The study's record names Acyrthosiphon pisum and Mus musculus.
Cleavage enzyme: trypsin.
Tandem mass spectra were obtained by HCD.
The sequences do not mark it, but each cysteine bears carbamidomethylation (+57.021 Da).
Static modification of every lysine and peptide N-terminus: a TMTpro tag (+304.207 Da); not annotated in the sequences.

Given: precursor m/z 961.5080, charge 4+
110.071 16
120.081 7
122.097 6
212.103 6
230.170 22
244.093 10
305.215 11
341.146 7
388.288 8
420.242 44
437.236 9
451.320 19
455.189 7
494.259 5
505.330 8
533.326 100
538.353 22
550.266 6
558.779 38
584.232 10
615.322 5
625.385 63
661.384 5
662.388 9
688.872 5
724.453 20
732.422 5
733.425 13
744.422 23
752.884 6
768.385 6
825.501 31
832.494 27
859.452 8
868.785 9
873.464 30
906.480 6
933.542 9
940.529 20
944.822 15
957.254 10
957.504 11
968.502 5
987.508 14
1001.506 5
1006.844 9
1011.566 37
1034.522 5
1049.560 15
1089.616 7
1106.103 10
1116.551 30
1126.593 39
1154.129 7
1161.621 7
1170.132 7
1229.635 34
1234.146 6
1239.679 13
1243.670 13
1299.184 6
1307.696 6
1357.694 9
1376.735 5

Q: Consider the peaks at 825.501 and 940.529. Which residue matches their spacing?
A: The residue mass of aspartate (D) is 115.027, which matches the gap of 115.028.

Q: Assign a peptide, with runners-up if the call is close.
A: DIPNENELQFQIKECHLN(+0.98)ADTVSSK
Probability correct: 99%
Also possible: -

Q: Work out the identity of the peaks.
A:
110.07  imm. H
120.08  imm. F
212.10  internal PN
244.09  internal NE
305.22  tag ion
341.15  internal PNE
420.24  b1
451.32  y1
455.19  internal PNEN
505.33  a2
533.33  b2
538.35  y2
584.23  internal PNENE
625.39  y3
688.87  y10^2+
724.45  y4
744.42  b4
825.50  y5
868.79  b16^3+
873.46  b5
906.48  b17^3+
940.53  y6
944.82  b18^3+
957.25  parent-NH3^4+
957.50  parent-NH3^4+ M+1
968.50  b19^3+
987.51  b6
1006.84  b20^3+
1011.57  y7
1049.56  y13^2+
1089.62  b13^2+
1106.10  y14^2+
1116.55  b7
1126.59  y8
1154.13  b14^2+
1161.62  y15-NH3^2+
1170.13  y15^2+
1229.64  b8
1234.15  b15^2+
1239.68  y9
1243.67  y16^2+
1299.18  y17-NH3^2+
1307.70  y17^2+
1357.69  b9
1376.74  y10

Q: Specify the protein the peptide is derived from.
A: AP-2 complex subunit beta (Ap2b1, Q9DBG3, Mus musculus), residues 843 to 867.

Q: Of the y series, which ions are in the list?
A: y1, y2, y3, y4, y5, y6, y7, y8, y9, y10, y13, y14, y15, y16 and y17.

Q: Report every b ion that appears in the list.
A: b1, b2, b4, b5, b6, b7, b8, b9, b13, b14, b15, b16, b17, b18, b19 and b20.